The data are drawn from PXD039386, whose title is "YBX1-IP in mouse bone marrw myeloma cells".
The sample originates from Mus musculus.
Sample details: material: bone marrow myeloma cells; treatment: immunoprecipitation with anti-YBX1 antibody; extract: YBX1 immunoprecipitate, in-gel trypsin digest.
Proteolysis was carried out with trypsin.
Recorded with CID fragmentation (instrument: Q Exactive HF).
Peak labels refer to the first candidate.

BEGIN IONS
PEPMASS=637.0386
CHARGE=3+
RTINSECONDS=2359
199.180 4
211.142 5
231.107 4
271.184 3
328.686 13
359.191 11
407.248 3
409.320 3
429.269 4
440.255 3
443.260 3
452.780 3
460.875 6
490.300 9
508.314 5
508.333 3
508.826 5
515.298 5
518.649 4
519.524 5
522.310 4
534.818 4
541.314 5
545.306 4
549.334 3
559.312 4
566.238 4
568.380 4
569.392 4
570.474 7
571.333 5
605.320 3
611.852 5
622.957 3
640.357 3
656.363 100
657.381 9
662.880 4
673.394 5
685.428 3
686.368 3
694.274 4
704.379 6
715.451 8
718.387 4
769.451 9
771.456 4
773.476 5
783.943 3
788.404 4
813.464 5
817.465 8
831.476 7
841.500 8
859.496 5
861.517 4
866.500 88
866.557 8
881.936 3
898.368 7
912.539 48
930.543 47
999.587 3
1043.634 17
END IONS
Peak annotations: [(199.180, "a2+"), (328.686, "y6++"), (359.191, "y3+"), (490.300, "y9++"), (508.314, "int(PIPSL)"), (522.310, "b9++"), (559.312, "y5+"), (568.380, "b4+"), (656.363, "y6+"), (715.451, "b5+"), (769.451, "y7+"), (783.943, "y14-NH3++"), (841.500, "b7-H2O+"), (859.496, "b7+"), (866.500, "y8+"), (912.539, "b8-H2O+"), (930.543, "b8+"), (1043.634, "b9+")]
Assignment: LLVK[Glutaryl]FGSAIPIPSLPDK (moderate)
Neutral mass: 1908.094 Da